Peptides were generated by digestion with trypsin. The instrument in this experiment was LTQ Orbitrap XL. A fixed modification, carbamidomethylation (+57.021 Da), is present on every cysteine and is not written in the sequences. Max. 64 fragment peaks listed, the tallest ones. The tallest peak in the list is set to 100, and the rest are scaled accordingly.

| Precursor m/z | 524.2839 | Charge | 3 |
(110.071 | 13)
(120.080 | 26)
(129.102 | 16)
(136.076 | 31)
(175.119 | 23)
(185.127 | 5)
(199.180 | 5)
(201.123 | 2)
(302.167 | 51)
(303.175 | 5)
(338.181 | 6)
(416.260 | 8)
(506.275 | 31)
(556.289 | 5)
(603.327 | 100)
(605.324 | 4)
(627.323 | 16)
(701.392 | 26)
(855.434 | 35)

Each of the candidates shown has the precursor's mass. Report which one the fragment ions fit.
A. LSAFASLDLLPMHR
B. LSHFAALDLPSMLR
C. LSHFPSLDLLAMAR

Candidate B. The number of matched b and y ions is 2 for A, 9 for B and 3 for C.

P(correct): 99%
Annotation:
- Imm-H, 110.071
- Imm-F, 120.080
- y1, 175.119
- int AL, 185.127
- b2, 201.123
- y5++, 302.167
- b3, 338.181
- y4, 506.275
- b5, 556.289
- y5, 603.327
- b6, 627.323
- b8, 855.434